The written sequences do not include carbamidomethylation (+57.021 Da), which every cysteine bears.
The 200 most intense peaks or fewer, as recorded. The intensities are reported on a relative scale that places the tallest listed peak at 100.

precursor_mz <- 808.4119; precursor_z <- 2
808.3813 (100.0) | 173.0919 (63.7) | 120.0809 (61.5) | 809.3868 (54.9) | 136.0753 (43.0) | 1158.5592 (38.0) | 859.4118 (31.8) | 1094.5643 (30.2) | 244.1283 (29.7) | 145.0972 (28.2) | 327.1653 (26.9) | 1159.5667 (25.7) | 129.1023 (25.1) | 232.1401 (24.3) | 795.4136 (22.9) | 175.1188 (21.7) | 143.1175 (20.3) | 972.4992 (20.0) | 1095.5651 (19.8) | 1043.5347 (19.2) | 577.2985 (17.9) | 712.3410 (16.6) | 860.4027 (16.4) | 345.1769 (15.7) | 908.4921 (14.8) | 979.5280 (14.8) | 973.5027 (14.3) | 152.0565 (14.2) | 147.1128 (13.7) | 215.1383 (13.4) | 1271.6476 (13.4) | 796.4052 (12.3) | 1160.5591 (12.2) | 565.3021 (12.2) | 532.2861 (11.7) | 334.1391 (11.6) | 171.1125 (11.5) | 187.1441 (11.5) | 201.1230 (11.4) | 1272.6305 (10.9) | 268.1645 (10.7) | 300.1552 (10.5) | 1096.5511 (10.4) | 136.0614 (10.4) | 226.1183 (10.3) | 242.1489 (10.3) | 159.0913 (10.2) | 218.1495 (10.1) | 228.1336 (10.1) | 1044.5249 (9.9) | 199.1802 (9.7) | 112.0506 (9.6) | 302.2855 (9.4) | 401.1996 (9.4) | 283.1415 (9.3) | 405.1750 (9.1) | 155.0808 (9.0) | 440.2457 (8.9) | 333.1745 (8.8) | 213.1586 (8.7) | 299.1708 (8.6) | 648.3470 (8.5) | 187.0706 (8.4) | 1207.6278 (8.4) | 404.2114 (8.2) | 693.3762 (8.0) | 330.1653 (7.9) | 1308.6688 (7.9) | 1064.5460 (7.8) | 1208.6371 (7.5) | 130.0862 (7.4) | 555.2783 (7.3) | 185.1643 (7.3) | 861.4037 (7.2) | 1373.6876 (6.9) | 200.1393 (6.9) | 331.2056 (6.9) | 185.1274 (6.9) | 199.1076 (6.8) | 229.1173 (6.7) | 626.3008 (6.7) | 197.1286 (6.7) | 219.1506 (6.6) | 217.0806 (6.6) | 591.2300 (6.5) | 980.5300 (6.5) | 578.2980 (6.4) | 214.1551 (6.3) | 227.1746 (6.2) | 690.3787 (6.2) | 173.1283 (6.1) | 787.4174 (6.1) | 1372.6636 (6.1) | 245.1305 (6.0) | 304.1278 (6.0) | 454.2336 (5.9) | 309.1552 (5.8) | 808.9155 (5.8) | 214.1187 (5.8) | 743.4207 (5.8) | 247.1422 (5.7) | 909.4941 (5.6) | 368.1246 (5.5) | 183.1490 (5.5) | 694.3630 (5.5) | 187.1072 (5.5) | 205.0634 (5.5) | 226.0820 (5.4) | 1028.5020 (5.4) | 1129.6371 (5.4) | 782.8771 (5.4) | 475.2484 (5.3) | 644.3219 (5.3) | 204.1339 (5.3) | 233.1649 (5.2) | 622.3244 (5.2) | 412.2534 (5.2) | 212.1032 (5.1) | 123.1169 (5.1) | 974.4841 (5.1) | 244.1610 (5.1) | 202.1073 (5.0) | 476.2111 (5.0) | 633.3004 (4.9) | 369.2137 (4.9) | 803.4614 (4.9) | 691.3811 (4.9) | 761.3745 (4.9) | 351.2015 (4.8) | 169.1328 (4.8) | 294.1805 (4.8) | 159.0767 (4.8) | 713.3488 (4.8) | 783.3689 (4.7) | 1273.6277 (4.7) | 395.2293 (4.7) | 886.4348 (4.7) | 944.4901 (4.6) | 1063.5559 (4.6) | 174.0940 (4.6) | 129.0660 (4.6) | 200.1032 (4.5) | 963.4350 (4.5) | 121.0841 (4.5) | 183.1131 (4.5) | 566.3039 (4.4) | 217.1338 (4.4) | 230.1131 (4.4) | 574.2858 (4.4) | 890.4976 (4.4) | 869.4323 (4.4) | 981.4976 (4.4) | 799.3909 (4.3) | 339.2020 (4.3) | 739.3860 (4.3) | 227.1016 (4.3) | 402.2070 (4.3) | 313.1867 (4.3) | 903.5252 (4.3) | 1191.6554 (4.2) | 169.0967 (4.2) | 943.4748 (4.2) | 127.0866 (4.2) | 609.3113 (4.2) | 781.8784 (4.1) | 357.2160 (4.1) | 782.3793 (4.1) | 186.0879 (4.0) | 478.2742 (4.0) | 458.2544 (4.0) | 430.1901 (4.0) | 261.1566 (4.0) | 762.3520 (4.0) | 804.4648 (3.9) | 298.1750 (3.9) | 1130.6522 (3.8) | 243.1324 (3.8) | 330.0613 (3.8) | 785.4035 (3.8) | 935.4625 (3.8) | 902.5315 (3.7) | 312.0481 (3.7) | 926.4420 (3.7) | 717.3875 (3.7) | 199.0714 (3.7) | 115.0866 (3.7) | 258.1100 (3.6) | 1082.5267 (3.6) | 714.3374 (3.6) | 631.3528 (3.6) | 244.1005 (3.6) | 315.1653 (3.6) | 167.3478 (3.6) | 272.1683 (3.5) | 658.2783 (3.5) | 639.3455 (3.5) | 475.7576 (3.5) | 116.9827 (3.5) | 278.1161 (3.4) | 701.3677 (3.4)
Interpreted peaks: 120.0809 F immonium | 121.0841 F immonium M+1 | 145.0972 a2 | 155.0808 b2-H2O | 173.0919 b2 | 174.0940 b2 M+1 | 175.1188 y1 | 226.1183 b3-H2O | 232.1401 y2 | 244.1283 b3 | 245.1305 b3 M+1 | 300.1552 internal LDA | 327.1653 b4-H2O | 330.1653 internal TLD | 331.2056 y3 | 345.1769 b4 | 401.1996 internal ATLD | 402.2070 internal ATLD M+1 | 440.2457 b5-H2O | 458.2544 b5 | 478.2742 y4 | 555.2783 b6-H2O | 565.3021 y5 | 566.3039 y5 M+1 | 644.3219 b7 | 648.3470 y6-CH4SO | 712.3410 y6 | 713.3488 y6 M+1 | 795.4136 y7-CH4SO | 859.4118 y7 | 908.4921 y8-CH4SO | 909.4941 y8-CH4SO M+1 | 972.4992 y8 | 973.5027 y8 M+1 | 979.5280 y9-CH4SO | 980.5300 y9-CH4SO M+1 | 1043.5347 y9 | 1094.5643 y10-CH4SO | 1095.5651 y10-CH4SO M+1 | 1158.5592 y10 | 1159.5667 y10 M+1 | 1271.6476 y11
Peptide: TAATLDALFM[+15.9949]SFVGR, 99%
Modifications: oxidation on M10 | Formula: C72H114N18O22S | Monoisotopic mass: 1614.8076 Da | Bonds covered: 13 of 14 | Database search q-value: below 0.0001 | Protein: DUF1995 domain-containing protein (Esi_0000_0349, D8LBB0) | Precursor neutral mass: 1614.809 Da | Residues the ladder does not order: T1-A2
Likely co-fragmented peptide: QILGNGQLSGLNVGAVVILPEGFK/3 at m/z 808.46, with 147.1128 y1 | 242.1489 b2 | 294.1805 y2 | 351.2015 y3 | 412.2534 b4 | 577.2985 y5 | 690.3787 y6 | 803.4614 y7 | 902.5315 y8

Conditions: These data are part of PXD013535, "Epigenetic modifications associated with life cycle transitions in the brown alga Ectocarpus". organism=Ectocarpus siliculosus. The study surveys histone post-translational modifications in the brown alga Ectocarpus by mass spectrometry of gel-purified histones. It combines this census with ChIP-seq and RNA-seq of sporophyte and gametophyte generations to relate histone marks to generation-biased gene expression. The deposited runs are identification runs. Sample details: strain: Ec32; material: histones from isolated nuclei; extract: acid-extracted histones, SDS-PAGE gel band, protease digest. Protease: trypsin. Which instrument and fragmentation? Q Exactive HF-X and HCD.